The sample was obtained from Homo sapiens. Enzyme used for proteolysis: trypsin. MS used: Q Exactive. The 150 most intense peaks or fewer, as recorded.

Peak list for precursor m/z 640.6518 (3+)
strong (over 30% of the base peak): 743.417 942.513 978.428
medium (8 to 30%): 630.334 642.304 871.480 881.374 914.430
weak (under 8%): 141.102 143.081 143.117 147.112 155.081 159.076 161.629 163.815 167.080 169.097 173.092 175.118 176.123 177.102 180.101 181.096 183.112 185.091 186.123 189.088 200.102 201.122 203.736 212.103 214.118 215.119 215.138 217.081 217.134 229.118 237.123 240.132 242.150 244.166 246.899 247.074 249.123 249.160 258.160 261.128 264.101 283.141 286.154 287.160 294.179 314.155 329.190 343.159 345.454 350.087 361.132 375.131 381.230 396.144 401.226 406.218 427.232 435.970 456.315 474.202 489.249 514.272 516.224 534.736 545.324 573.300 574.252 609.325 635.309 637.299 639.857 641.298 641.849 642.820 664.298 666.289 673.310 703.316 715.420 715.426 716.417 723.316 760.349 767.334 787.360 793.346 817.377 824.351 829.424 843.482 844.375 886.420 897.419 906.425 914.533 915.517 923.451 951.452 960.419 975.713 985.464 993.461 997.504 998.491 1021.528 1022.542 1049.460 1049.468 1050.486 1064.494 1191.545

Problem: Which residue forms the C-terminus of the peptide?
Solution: That is arginine (R).

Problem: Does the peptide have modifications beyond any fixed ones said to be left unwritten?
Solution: Yes, specifically oxidation on M16.

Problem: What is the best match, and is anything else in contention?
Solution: TARPFGIQAPGGTSQM(ox)ER, 0.99

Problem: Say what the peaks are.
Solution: 141.102 is AP-CO internal | 155.081 is b2-H2O+ | 159.076 is GT internal | 169.097 is AP internal | 173.092 is b2+ | 175.118 is y1+ | 176.123 is y1+ M+1 | 189.088 is TS internal | 200.102 is QA internal | 212.103 is PGG internal | 242.150 is IQ internal | 283.141 is APGG internal | 287.160 is b5++ | 329.190 is b3+ | 401.226 is RPF internal | 427.232 is b8-H2O++ | 630.334 is b6+ | 637.299 is y12-NH3++ | 666.289 is y5+ | 715.420 is a7+ | 716.417 is a7+ M+1 | 743.417 is b7+ | 767.334 is y6+ | 817.377 is y8-CH4SO+ | 824.351 is y7+ | 843.482 is a8+ | 871.480 is b8+ | 881.374 is y8+ | 914.430 is y9-CH4SO+ | 942.513 is b9+ | 960.419 is y9-H2O+ | 978.428 is y9+ | 985.464 is y10-CH4SO+ | 1049.468 is y10+

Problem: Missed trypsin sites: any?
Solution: Missed cleavages: none.